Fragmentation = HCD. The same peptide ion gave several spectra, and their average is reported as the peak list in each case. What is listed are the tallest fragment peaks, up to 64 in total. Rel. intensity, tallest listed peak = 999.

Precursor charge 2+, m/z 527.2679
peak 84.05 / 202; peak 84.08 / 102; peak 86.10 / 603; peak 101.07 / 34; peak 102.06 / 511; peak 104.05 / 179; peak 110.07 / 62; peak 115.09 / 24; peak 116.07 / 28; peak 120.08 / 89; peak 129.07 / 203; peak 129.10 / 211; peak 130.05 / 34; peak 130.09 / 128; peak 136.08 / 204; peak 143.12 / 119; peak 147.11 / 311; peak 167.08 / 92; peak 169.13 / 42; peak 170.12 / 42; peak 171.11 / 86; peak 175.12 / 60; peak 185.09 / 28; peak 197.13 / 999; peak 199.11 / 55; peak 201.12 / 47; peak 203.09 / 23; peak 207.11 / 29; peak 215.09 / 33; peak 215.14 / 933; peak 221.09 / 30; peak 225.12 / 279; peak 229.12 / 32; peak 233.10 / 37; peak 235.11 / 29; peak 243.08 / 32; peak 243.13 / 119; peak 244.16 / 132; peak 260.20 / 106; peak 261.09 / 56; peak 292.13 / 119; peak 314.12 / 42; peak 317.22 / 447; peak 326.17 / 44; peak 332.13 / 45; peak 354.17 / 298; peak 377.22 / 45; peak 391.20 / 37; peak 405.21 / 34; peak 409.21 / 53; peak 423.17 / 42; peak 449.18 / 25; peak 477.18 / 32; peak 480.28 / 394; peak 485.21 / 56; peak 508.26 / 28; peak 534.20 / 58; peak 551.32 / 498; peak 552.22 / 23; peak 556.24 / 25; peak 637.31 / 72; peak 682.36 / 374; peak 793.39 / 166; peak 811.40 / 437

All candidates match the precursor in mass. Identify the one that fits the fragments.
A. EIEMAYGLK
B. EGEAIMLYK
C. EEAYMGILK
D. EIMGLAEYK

Answer: A

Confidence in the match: firm, 99%
Fragment matches: 147.11 y1, 260.20 y2, 317.22 y3, 480.28 y4, 551.32 y5, 682.36 y6, 811.40 y7, 243.13 b2, 129.10 y1-H2O, 130.09 y1-NH3, 793.39 y7-H2O, 225.12 b2-H2O, 354.17 b3-H2O, 485.21 b4-H2O, 556.24 b5-H2O, 102.06 a1, 215.14 a2, 143.12 int. GL-CO, 171.11 int. GL, 203.09 int. MA, 207.11 int. AY-CO, 221.09 int. YG, 233.10 int. EM-CO, 235.11 int. AY, 243.08 int. EM-H2O, 261.09 int. EM, 292.13 int. AYG, 314.12 int. EMA-H2O, 332.13 int. EMA, 405.21 int. AYGL, 423.17 int. MAYG, 84.05 Imm-E-H2O, 84.08 Imm-K-NH3, 86.10 Imm-L/I, 104.05 Imm-M, 136.08 Imm-Y